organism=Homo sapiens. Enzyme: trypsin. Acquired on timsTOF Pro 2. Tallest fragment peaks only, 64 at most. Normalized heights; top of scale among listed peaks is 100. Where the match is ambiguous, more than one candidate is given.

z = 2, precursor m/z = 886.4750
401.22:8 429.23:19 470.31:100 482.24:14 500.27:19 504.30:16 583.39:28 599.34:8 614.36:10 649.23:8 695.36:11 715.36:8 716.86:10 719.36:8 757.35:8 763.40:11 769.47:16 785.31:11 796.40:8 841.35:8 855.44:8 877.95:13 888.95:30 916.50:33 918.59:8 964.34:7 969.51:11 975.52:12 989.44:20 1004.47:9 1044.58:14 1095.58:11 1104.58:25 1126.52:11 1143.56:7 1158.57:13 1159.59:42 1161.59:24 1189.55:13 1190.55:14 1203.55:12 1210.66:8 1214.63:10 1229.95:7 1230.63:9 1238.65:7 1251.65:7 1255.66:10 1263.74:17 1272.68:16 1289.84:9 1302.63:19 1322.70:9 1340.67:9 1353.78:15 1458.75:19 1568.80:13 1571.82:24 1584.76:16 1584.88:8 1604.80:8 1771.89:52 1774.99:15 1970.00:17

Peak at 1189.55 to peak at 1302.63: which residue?
The gap is 113.08, which matches leucine or isoleucine (L/I), residue mass 113.08.

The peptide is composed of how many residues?
Length: 15 residues.

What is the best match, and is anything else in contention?
TVLDAIDQM[Oxidation]WLPVVR 99%

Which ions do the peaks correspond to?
[(470.31, "y4"), (1159.59, "y9"), (916.50, "y7"), (583.39, "y5"), (1571.82, "y13"), (429.23, "b4"), (1302.63, "b11"), (1458.75, "y12"), (500.27, "b5"), (1272.68, "y10"), (769.47, "y6"), (1044.58, "y8"), (1190.55, "b10 isotope"), (877.95, "p-NH3++"), (1189.55, "b10"), (1255.66, "y10-NH3")]

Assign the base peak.
It is y4 at m/z 470.31: the last 4 residues (PVVR), charge 1+.

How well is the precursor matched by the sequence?
The theoretical m/z is 886.4742, which gives an error of +0.9 ppm.

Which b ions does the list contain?
b4, b5, b10 and b11.